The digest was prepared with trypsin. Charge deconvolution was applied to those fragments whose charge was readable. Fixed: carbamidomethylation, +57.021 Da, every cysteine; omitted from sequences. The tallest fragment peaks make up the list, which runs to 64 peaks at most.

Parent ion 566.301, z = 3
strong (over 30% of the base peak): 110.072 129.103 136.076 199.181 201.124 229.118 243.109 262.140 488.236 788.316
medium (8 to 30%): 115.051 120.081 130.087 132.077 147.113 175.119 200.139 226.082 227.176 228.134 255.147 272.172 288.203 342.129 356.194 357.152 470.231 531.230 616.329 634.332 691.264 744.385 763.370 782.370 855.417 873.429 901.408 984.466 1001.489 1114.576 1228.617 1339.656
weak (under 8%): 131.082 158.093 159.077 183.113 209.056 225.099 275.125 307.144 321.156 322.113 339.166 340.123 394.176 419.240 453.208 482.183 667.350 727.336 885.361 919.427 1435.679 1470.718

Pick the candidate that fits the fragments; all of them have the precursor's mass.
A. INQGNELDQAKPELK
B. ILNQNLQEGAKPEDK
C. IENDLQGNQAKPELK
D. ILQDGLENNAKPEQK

Answer: B
b and y ion matches: 3 for A, 11 for B, 1 for C and 3 for D.

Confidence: almost certain, 99%
Fragment assignments: {"147.113": "y1", "262.140": "y2", "488.236": "y4", "616.329": "y5", "744.385": "y7", "873.429": "y8", "1001.489": "y9", "1114.576": "y10", "1228.617": "y11", "1470.718": "y13", "227.176": "b2", "129.103": "y1-H2O", "130.087": "y1-NH3", "855.417": "y8-H2O", "984.466": "y9-NH3", "1339.656": "y12-NH3", "199.181": "a2", "342.129": "int. PED", "356.194": "int. LNQ", "357.152": "int. NQN"}